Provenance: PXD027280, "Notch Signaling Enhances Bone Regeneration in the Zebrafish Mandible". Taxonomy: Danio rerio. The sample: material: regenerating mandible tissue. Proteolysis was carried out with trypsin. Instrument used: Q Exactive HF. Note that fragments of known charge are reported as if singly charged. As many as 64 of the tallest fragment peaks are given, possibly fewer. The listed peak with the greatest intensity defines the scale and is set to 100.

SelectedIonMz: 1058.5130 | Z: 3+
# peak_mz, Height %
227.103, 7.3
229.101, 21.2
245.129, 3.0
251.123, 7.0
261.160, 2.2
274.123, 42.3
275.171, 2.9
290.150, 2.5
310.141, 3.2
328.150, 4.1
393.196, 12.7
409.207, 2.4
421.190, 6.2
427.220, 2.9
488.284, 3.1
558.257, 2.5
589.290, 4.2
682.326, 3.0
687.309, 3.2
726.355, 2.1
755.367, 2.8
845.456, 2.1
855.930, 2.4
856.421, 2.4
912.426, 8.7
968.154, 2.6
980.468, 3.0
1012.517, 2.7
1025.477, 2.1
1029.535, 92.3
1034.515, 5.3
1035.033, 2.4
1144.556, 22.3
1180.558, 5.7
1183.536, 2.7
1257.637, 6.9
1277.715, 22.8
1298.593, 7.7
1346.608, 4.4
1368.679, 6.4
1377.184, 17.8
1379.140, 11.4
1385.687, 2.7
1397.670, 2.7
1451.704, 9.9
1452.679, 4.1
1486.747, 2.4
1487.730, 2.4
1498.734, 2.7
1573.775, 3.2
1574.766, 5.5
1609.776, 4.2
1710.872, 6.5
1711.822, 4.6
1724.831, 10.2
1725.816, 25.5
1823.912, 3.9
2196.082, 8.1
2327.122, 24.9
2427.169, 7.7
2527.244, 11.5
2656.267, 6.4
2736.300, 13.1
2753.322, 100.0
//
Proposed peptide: AAMFPETVMEGSVIHSTQIDPSQQTNVQK
Assignment confidence: high, 99%
Mods: none | Protein match: Junction plakoglobin a (jupa, Q9PVF7) | Protein positions: 76-104 | Organism: Danio rerio | Measured neutral mass: 3172.517 Da | Order not shown by the fragments: A1-M3, T7-V8, E10-V13, P21-S22, Q23-T25, N26-V27, Q28-K29
Fragment annotation: {"y25": 2753.322, "y9": 1029.535, "b3": 274.123, "y21": 2327.122, "y10": 1144.556, "y25²⁺": 1377.184, "y25-NH3": 2736.300, "a4": 393.196, "y23": 2527.244, "y20": 2196.082, "internal PE": 227.103, "y11": 1257.637, "y15": 1710.872, "y12-NH3": 1368.679, "y24": 2656.267, "b4": 421.190, "y14+i": 1574.766, "internal PET": 328.150, "y16": 1823.912, "y14": 1573.775, "internal PET-H2O": 310.141, "y4": 488.284, "internal FP": 245.129, "y2": 275.171, "internal PETV": 427.220, "y12": 1385.687, "y9-NH3": 1012.517, "internal PETVM": 558.257, "y15²⁺": 855.930, "y13": 1486.747, "y7": 845.456}